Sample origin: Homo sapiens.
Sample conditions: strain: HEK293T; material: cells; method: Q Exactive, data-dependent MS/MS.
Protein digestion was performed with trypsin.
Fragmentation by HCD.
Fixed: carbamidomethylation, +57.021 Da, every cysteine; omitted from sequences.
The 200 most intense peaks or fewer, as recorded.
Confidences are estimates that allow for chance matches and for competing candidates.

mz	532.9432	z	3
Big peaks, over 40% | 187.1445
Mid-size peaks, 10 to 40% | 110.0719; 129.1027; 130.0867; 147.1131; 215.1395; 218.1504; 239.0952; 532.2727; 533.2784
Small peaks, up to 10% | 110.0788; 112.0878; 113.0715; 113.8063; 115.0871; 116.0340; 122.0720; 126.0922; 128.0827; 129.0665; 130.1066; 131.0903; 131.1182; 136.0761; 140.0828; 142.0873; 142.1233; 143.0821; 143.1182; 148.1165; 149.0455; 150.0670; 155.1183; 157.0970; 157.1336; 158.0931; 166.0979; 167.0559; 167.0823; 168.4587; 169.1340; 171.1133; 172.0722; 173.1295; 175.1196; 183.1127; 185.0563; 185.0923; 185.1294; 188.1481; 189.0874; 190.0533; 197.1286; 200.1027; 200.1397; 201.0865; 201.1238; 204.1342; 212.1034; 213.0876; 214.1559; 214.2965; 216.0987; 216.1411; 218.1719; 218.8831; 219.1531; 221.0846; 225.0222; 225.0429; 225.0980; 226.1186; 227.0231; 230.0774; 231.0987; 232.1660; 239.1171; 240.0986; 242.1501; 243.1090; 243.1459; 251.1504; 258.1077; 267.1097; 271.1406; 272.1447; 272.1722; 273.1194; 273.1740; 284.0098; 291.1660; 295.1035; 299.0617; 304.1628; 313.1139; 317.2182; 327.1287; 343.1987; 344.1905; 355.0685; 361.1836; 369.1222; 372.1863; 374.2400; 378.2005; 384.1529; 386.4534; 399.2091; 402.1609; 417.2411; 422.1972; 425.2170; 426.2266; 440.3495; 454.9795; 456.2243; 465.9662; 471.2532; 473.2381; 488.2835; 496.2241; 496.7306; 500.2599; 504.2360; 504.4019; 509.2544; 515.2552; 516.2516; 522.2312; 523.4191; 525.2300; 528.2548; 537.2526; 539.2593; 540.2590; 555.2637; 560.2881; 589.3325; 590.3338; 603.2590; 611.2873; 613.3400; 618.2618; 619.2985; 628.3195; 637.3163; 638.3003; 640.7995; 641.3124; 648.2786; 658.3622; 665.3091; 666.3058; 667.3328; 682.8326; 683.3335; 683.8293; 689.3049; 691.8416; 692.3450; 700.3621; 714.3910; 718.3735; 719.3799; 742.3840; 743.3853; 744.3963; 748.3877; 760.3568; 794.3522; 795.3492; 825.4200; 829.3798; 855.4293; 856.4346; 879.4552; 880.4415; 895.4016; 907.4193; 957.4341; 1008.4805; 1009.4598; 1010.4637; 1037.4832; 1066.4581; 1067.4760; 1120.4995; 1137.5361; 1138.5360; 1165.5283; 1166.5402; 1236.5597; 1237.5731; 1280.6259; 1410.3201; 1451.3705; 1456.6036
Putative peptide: TLQNREHETNGVAK (prob. 99%)
Formula: C65H109N23O24
Monoisotopic mass: 1595.8016 Da
Bond coverage: 12 of 13
From protein: Signal transducer and activator of transcription 1-alpha/beta (STAT1, P42224)
Location: 176-189
Taxon: Homo sapiens
Order not shown by the fragments: N4-R5
Labelled peaks:
147.1131 y1
218.1504 y2
317.2182 y3
374.2400 y4
488.2835 y5
589.3325 y6
718.3735 y7
855.4293 y8
691.8416 y12^2
748.3877 y13^2
215.1395 b2
343.1987 b3
613.3400 b5
742.3840 b6
1008.4805 b8
555.2637 b9^2
640.7995 b11^2
129.1027 y1-18
130.0867 y1-17
200.1397 y2-18
201.1238 y2-17
471.2532 y5-17
700.3621 y7-18
619.2985 y11-17^2
682.8326 y12-18^2
683.3335 y12-17^2
197.1286 b2-18
187.1445 a2
714.3910 a6
143.1182 int VA-28
157.0970 int GV
171.1133 int VA
172.0722 int NG
213.0876 int ET-18
214.1559 int LQ-28
216.0987 int TN
231.0987 int ET
242.1501 int LQ
243.1090 int QN
267.1097 int EH
271.1406 int NGV
273.1194 int TNG
372.1863 int TNGV
399.2091 int QNR
402.1609 int ETNG
528.2548 int QNRE
537.2526 int NREH
110.0719 imm(H)
112.0878 imm(R-17)
130.1066 y1-18 13C
131.0903 y1-17 13C
148.1165 y1 13C
188.1481 a2 13C
216.1411 b2 13C
219.1531 y2 13C
590.3338 y6 13C
683.8293 y12-17^2 13C
692.3450 y12^2 13C
719.3799 y7 13C
743.3853 b6 13C
856.4346 y8 13C